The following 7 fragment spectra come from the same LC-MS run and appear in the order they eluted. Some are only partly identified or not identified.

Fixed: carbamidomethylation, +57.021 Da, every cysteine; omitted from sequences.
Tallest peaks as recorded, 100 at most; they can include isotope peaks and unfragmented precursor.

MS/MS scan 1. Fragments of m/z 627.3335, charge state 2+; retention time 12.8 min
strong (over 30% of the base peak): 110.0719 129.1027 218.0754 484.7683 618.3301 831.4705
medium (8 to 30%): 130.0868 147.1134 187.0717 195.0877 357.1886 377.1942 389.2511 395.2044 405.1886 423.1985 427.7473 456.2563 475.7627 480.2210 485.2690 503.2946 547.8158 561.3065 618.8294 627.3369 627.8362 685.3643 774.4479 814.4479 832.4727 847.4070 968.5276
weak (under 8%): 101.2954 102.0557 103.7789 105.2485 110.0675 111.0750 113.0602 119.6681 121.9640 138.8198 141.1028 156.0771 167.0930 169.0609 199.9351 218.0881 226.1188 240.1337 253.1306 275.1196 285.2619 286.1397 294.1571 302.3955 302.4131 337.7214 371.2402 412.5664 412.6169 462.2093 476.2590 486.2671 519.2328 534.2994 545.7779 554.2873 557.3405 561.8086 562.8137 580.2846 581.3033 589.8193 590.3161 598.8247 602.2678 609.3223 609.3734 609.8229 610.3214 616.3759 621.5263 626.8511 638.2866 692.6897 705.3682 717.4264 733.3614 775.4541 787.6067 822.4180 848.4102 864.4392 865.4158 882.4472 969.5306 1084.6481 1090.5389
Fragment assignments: 147.1134 = y1, 389.2511 = y2, 503.2946 = y3, 616.3759 = y4, 717.4264 = y5, 774.4479 = y6, 831.4705 = y7, 968.5276 = y8, 484.7683 = y8^2+, 534.2994 = y9^2+, 562.8137 = y10^2+, 187.0717 = b2, 286.1397 = b3, 423.1985 = b4, 480.2210 = b5, 638.2866 = b7, 865.4158 = b9, 554.2873 = b10^2+, 129.1027 = y1-18, 130.0868 = y1-17, 371.2402 = y2-18, 814.4479 = y7-17, 475.7627 = y8-18^2+, 169.0609 = b2-18, 405.1886 = b4-18, 462.2093 = b5-18, 519.2328 = b6-18, 733.3614 = b8-18, 847.4070 = b9-18, 1090.5389 = b10-17, 102.0557 = a1, 395.2044 = a4, 618.3301 = prec-18^2+, 627.3369 = prec^2+, 167.0930 = int. HG-28, 195.0877 = int. HG, 294.1571 = int. GVH, 357.1886 = int. NK[+114.0429], 110.0719 = imm(H), 111.0750 = imm(H) 13C, 485.2690 = y8^2+ 13C, 618.8294 = prec-18^2+ 13C, 627.8362 = prec^2+ 13C, 775.4541 = y6 13C, 832.4727 = y7 13C, 848.4102 = b9-18 13C, 969.5306 = y8 13C
Candidate: EGVHGGTLNK[+114.0429]K - secure, 99%
Modifications: a diglycine remnant of ubiquitin on K10
Molecular formula: C52H88N18O18
Matched intensity: 71%
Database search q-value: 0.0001

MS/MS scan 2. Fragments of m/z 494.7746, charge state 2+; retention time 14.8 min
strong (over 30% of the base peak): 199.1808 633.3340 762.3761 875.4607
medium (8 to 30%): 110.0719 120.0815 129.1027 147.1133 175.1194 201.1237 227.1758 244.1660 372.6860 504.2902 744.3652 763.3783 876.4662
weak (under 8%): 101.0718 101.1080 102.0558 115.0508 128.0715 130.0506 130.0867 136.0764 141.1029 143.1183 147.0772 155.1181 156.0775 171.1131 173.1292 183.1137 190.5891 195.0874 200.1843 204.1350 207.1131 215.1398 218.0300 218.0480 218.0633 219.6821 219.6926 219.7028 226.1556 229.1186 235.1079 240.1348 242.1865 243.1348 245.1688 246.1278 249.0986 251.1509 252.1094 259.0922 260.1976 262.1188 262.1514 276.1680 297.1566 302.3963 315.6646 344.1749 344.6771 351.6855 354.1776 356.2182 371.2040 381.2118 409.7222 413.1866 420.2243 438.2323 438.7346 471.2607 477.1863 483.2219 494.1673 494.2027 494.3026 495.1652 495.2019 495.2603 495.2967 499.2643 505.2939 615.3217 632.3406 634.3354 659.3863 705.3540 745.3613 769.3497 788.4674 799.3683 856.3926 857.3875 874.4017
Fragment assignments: 175.1194 = y1, 262.1514 = y2, 504.2902 = y3, 633.3340 = y4, 762.3761 = y5, 875.4607 = y6, 438.2323 = y6^2+, 227.1758 = b2, 356.2182 = b3, 615.3217 = y4-18, 744.3652 = y5-18, 372.6860 = y5-18^2+, 199.1808 = a2, 215.1398 = int. LE-28, 243.1348 = int. LE, 259.0922 = int. EE, 102.0558 = imm(E), 200.1843 = a2 13C, 438.7346 = y6^2+ 13C, 505.2939 = y3 13C, 634.3354 = y4 13C, 763.3783 = y5 13C, 876.4662 = y6 13C
Candidate: ILEEK[+114.0429]SR - probable, 95%
Modifications: a diglycine remnant of ubiquitin on K5
Molecular formula: C41H73N13O15
Matched intensity: 57%
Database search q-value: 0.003

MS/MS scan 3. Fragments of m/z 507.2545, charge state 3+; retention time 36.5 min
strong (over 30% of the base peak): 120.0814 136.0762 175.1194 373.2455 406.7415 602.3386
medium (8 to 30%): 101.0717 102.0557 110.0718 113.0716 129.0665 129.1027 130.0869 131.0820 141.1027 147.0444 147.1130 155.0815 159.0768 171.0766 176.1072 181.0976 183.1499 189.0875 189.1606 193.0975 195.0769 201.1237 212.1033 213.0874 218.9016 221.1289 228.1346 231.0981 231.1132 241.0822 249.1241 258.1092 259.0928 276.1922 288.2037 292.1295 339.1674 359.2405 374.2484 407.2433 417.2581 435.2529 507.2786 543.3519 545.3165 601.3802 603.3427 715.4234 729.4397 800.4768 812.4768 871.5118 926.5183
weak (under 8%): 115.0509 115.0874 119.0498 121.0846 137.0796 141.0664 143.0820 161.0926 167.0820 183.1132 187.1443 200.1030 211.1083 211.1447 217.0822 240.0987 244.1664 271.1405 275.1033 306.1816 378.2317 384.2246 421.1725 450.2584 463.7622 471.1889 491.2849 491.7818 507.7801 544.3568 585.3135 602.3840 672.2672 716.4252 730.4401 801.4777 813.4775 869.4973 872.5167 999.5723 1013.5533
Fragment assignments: 175.1194 = y1, 417.2581 = y2, 545.3165 = y3, 602.3386 = y4, 715.4234 = y5, 812.4768 = y6, 406.7415 = y6^2+, 869.4973 = y7, 435.2529 = y7^2+, 926.5183 = y8, 463.7622 = y8^2+, 1013.5533 = y9, 259.0928 = b2, 585.3135 = y4-17, 241.0822 = b2-18, 102.0557 = a1, 231.0981 = a2, 212.1033 = int. GGP, 101.0717 = imm(Q), 120.0814 = imm(F), 121.0846 = imm(F) 13C, 407.2433 = y6^2+ 13C, 603.3427 = y4 13C, 716.4252 = y5 13C, 813.4775 = y6 13C
Candidate: EEFTSGGPLGQK[+114.0429]R - secure, 99%
Modifications: a diglycine remnant of ubiquitin on K12
Molecular formula: C64H102N20O23
Matched intensity: 38%
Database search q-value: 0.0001

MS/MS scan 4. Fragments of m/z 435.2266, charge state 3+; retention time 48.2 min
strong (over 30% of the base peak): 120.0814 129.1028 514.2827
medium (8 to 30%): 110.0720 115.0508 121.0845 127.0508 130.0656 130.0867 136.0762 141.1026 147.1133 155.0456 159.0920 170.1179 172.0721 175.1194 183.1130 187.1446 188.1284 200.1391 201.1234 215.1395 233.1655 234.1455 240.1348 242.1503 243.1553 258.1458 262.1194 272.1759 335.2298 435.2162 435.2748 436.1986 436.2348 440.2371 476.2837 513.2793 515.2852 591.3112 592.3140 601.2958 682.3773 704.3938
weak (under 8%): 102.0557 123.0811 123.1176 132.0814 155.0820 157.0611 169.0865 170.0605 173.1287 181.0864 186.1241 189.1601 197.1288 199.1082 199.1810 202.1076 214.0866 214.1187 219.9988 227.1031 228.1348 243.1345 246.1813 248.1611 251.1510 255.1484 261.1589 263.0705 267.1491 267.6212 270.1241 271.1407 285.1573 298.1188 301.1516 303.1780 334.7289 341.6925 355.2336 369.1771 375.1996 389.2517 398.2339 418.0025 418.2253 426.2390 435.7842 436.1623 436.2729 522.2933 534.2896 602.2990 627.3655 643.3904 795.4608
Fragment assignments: 147.1133 = y1, 234.1455 = y2, 476.2837 = y3, 591.3112 = y4, 704.3938 = y5, 172.0721 = b2, 285.1573 = b3, 129.1028 = y1-18, 130.0867 = y1-17, 155.0456 = b2-17, 267.1491 = b3-18, 102.0557 = imm(E), 159.0920 = imm(W), 592.3140 = y4 13C
Candidate: GNLEWLDK[+114.0429]SK - secure, 99%
Modifications: a diglycine remnant of ubiquitin on K8
Molecular formula: C57H90N16O19
Matched intensity: 21%
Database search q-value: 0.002

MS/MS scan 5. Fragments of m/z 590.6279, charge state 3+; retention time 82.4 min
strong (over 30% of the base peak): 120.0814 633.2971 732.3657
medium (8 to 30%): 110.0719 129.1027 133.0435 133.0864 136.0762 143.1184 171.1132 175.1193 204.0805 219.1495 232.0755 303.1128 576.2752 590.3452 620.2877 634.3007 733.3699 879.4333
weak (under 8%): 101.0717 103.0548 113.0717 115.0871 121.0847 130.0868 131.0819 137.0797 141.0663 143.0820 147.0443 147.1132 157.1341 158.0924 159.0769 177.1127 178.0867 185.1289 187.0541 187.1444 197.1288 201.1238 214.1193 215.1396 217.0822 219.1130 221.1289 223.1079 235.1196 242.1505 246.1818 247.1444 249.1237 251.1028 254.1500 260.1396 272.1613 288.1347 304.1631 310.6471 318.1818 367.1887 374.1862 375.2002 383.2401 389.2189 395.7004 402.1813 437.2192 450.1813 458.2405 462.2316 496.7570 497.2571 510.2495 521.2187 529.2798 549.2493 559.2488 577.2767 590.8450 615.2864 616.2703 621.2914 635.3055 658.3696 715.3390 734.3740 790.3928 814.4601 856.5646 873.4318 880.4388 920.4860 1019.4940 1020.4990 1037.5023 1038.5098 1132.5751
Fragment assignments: 175.1193 = y1, 304.1631 = y2, 375.2002 = y3, 462.2316 = y4, 576.2752 = y5, 633.2971 = y6, 732.3657 = y7, 879.4333 = y8, 1037.5023 = y10, 232.0755 = b2, 303.1128 = b3, 402.1813 = b4, 549.2493 = b5, 620.2877 = b6, 790.3928 = b8, 158.0924 = y1-17, 223.1079 = y4-17^2+, 559.2488 = y5-17, 615.2864 = y6-18, 616.2703 = y6-17, 715.3390 = y7-17, 1019.4940 = y10-18, 510.2495 = y10-18^2+, 1132.5751 = y11-18, 873.4318 = b9-18, 133.0435 = a1, 204.0805 = a2, 374.1862 = a4, 115.0871 = int. AA-28, 131.0819 = int. GT-28, 141.0663 = int. GT-18, 143.0820 = int. AA, 143.1184 = int. AV-28, 157.1341 = int. AL-28, 159.0769 = int. GT, 171.1132 = int. AV, 185.1289 = int. AL, 219.1130 = int. FA, 219.1495 = int. VF-28, 221.1289 = int. TF-28, 242.1505 = int. AAV, 247.1444 = int. VF, 249.1237 = int. TF, 254.1500 = int. LGT-18, 272.1613 = int. LGT, 318.1818 = int. AVF, 389.2189 = int. AAVF, 120.0814 = imm(F), 121.0847 = imm(F) 13C, 577.2767 = y5 13C, 621.2914 = b6 13C, 634.3007 = y6 13C, 635.3055 = y6 13C2, 733.3699 = y7 13C, 734.3740 = y7 13C2, 880.4388 = y8 13C, 1020.4990 = y10-18 13C, 1038.5098 = y10 13C
Candidate: CAAVFALGTFVGNSAER - secure, 99%
Modifications: only the fixed ones
Molecular formula: C77H120N22O24S
Matched intensity: 75%
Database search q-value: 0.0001

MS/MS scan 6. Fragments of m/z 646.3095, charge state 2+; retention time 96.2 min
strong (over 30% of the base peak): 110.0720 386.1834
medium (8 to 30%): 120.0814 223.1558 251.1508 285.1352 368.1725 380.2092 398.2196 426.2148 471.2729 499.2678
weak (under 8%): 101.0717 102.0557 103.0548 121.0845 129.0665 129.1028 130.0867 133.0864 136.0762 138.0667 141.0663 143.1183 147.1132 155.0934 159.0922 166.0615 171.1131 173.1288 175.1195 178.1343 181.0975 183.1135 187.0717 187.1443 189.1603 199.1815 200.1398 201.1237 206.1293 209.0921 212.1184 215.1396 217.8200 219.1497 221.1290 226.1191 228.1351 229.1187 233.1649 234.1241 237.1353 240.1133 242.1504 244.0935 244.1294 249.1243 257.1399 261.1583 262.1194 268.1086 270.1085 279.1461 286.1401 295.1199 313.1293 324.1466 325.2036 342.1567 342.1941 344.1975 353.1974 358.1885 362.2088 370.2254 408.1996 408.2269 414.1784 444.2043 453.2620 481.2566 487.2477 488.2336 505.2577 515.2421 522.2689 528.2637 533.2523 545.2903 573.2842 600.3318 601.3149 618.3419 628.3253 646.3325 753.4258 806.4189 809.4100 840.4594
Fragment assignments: -
Candidate: unknown

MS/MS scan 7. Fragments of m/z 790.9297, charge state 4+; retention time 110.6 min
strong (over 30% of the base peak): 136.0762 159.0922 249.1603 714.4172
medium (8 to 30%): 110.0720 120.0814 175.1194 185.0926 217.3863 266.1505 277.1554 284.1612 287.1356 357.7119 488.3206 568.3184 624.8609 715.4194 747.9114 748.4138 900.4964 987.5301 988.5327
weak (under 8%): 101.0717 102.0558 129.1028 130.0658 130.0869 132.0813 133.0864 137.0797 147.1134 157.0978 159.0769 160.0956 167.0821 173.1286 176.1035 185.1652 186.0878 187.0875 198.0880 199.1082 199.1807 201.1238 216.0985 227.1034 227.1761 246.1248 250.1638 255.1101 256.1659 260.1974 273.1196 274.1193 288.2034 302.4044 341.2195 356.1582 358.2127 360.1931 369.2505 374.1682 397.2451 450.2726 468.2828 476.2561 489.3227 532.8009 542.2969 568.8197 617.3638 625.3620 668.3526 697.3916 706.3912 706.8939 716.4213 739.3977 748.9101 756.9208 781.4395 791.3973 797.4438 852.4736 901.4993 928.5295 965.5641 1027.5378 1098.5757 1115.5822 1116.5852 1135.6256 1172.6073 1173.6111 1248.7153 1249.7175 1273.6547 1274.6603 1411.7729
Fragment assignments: 175.1194 = y1, 288.2034 = y2, 488.3206 = y4, 617.3638 = y5, 714.4172 = y6, 357.7119 = y6^2+, 900.4964 = y7, 987.5301 = y8, 1115.5822 = y9, 1172.6073 = y10, 1273.6547 = y11, 277.1554 = b2, 1411.7729 = b14, 706.3912 = b14^2+, 697.3916 = y6-17, 1027.5378 = y18-17^2+, 542.2969 = b5-18, 249.1603 = a2, 157.0978 = int. PS-28, 159.0769 = int. TG, 167.0821 = int. PS-18, 173.1286 = int. TV-28, 185.0926 = int. PS, 186.0878 = int. GQ, 198.0880 = int. QS-18, 199.1082 = int. PE-28, 199.1807 = int. LI-28, 201.1238 = int. TV, 216.0985 = int. QS, 227.1034 = int. PE, 227.1761 = int. LI, 246.1248 = int. SW-28, 255.1101 = int. GQS-18, 266.1505 = int. PSV-18, 273.1196 = int. GQS, 274.1193 = int. SW, 284.1612 = int. PSV, 287.1356 = int. TGQ, 341.2195 = int. VIAG, 374.1682 = int. TGQS, 397.2451 = int. LPSV, 468.2828 = int. PSVIA, 101.0717 = imm(Q), 102.0558 = imm(E), 110.0720 = imm(H), 120.0814 = imm(F), 136.0762 = imm(Y), 159.0922 = imm(W), 137.0797 = imm(Y) 13C, 160.0956 = imm(W) 13C, 250.1638 = a2 13C, 358.2127 = y6^2+ 13C, 489.3227 = y4 13C, 706.8939 = b14^2+ 13C, 715.4194 = y6 13C, 716.4213 = y6 13C2, 901.4993 = y7 13C, 988.5327 = y8 13C, 1116.5852 = y9 13C, 1173.6111 = y10 13C, 1274.6603 = y11 13C
Candidate: YLPSVIAGAAFHLALYTVTGQSWPESLIR - probable, 90%
Modifications: none
Molecular formula: C149H226N36O40
Matched intensity: 77%
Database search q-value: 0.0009

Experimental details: The sample material stems from Homo sapiens. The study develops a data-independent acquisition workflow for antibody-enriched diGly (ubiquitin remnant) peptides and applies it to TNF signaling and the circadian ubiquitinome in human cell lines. Recorded for this sample: strain: U2OS; material: cells; treatment: MG132 (proteasome inhibitor); dose: 10 µM; time: 4 h; medium: DMEM with 10% fetal bovine serum; extract: diGly (K-ε-GG) antibody enrichment; fraction: pool P1. The enzyme used for digestion was trypsin. The measurements used Q Exactive as the mass spectrometer and HCD for fragmentation.